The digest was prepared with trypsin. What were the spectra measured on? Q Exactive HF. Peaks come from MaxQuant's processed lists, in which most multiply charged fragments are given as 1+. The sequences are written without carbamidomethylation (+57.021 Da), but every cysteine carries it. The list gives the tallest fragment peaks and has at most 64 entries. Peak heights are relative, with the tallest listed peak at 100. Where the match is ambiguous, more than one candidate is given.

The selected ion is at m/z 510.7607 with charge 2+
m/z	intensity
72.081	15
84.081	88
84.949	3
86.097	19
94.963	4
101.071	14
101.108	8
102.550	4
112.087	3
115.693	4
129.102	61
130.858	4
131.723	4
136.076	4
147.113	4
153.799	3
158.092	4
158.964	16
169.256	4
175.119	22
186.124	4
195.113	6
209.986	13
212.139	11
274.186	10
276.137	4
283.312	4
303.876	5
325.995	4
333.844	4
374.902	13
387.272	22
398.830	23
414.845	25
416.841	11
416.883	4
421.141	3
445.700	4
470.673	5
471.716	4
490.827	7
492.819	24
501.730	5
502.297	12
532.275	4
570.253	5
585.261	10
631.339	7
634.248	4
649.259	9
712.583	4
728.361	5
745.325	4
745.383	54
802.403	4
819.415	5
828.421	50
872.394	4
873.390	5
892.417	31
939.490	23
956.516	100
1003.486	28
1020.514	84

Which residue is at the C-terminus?
Residue: arginine (R).

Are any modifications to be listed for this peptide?
Yes, modified as follows: oxidation on M2.

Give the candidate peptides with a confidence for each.
KM(ox)NEDLVR (confidence 99%)

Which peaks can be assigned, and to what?
72.081	immonium V
84.081	immonium K-NH3
86.097	immonium L/I
101.108	a1
112.087	immonium R-NH3
158.092	y1-NH3
175.119	y1
212.139	b2-CH4SO
274.186	y2
276.137	b2
387.272	y3
502.297	y4
570.253	b5-CH4SO
631.339	y5
634.248	b5
728.361	y6-NH3
745.383	y6
828.421	y7-CH4SO
892.417	y7
1020.514	prec

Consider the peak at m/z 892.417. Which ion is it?
m/z 892.417 is y7: the last 7 residues (MNEDLVR), charge 1+.

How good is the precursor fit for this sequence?
The calculated m/z comes out at 510.7608, for an error of -0.1 ppm.